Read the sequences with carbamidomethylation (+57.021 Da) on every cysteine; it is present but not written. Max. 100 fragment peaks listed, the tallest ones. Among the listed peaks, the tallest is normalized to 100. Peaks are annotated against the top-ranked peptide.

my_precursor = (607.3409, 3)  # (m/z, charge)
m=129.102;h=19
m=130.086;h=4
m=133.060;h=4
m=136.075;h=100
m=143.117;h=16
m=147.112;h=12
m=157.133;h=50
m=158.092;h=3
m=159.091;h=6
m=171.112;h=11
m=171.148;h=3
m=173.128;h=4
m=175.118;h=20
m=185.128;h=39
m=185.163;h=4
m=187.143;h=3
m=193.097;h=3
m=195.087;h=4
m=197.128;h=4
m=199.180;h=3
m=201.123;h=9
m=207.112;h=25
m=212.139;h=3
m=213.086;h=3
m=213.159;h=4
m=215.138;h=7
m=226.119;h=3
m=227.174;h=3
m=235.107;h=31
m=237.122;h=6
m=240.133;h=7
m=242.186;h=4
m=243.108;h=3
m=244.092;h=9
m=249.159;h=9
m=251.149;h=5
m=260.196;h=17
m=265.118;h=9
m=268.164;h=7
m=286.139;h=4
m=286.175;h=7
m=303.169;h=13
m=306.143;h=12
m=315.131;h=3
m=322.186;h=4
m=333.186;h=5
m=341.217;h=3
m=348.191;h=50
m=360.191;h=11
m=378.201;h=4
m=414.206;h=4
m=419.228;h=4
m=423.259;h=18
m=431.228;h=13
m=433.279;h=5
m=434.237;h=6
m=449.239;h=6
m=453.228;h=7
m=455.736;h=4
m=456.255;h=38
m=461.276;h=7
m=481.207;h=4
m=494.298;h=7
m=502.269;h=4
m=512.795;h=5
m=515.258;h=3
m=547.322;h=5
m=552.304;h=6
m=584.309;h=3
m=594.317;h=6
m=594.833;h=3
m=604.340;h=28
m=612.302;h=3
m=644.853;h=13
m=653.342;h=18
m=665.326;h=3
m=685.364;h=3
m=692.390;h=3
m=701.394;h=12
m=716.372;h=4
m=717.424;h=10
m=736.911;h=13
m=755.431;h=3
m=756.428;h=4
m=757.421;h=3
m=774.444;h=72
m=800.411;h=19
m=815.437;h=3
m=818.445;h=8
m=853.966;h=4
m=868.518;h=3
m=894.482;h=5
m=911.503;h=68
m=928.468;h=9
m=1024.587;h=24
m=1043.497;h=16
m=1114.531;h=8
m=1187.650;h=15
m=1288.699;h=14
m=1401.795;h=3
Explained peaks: 136.075: imm. Y | 774.444: y_8 | 911.503: y_9 | 348.191: b_3 | 157.133: a_2 | 185.128: b_2 | 456.255: y_9^2+ | 235.107: int AY | 604.340: y_6 | 207.112: int AY-28 | 1024.587: y_10 | 175.118: y_1 | 1187.650: y_11 | 1288.699: y_12 | 644.853: y_12^2+ | 736.911: y_14^2+ | 306.143: int AYA | 701.394: y_13^2+ | 360.191: int LTY-18 | 717.424: y_7 | 265.118: int TY | 818.445: y_15^2+ | 286.175: int ALT | 215.138: int LT | 268.164: int ALT-18 | 434.237: y_4 | 449.239: int YALT | 237.122: int TY-28 | 512.795: y_10^2+ | 894.482: y_9-17 | 251.149: int IH | 333.186: y_3 | 547.322: y_5 | 853.966: y_16^2+ | 378.201: int LTY | 195.087: int HG | 756.428: y_8-18 | 197.128: int LT-18 | 419.228: b_4 | 692.390: y_13-18^2+ | 757.421: y_8-17 | 158.092: y_1-17 | 187.143: int LT-28 | 341.217: int GIGL | 515.258: int TYIH
Top hit: IAYALTYIHGIGLTSAR
Match probability: 99%
Formula: C84H134N22O23; Error: +0.9 ppm; Share of listed intensity explained: 67%; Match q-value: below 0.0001; Order not fixed by the main ion series: S15-A16
Apparently also in the isolation window: VADQFTVMFR, charge 2, m/z 607.31; its peaks: 171.112: b_2 | 286.139: b_3 | 322.186: y_2 | 453.228: y_3 | 653.342: y_5 | 800.411: y_6 | 928.468: y_7 | 1043.497: y_8 | 1114.531: y_9

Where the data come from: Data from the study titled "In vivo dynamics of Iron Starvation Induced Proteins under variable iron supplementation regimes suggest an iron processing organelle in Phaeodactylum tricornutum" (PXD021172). Derived from Phaeodactylum tricornutum. The sample: material: cells. Cleavage enzyme: trypsin. The experiment used Q Exactive Plus as its mass spectrometer.